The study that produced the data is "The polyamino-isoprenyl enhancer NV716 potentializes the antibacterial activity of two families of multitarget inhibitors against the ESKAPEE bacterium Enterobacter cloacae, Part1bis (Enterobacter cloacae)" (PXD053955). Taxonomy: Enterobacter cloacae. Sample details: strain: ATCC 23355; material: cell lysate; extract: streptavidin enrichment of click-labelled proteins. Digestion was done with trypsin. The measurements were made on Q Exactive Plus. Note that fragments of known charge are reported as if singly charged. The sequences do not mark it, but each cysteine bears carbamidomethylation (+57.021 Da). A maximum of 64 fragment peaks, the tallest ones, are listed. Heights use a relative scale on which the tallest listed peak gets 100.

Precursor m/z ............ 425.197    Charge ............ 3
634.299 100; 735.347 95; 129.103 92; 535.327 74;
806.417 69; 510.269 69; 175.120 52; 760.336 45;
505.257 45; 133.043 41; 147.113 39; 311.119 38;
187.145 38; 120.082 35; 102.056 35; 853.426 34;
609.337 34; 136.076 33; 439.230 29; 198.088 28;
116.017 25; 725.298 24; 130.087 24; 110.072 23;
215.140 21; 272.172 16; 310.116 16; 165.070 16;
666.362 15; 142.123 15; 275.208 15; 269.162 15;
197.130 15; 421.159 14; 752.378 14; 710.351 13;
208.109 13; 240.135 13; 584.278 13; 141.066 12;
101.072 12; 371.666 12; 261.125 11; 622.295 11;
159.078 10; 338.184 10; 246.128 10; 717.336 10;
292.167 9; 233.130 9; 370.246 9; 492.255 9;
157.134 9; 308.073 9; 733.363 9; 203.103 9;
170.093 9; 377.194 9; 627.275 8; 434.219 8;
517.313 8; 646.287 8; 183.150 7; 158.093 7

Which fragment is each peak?
147.113 (y(1)) | 275.208 (y(2)) | 535.327 (y(4)) | 752.378 (y(6)) | 853.426 (y(7)) | 308.073 (b(2)) | 421.159 (b(3)) | 129.103 (y(1)-H2O) | 130.087 (y(1)-NH3) | 517.313 (y(4)-H2O) | 735.347 (y(6)-NH3) | 133.043 (imm. C(cam)) | 136.076 (imm. Y)

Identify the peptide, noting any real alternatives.
M(+15.99)CITGCPYKK
Conf.: 0.99
Other contenders: none

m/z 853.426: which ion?
m/z 853.426 represents y(7), namely the last 7 residues (TGCPYKK), charge 1+.

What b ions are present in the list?
b2 and b3.

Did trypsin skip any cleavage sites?
missed=1; after K9.

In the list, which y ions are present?
y1, y2, y4, y6 and y7.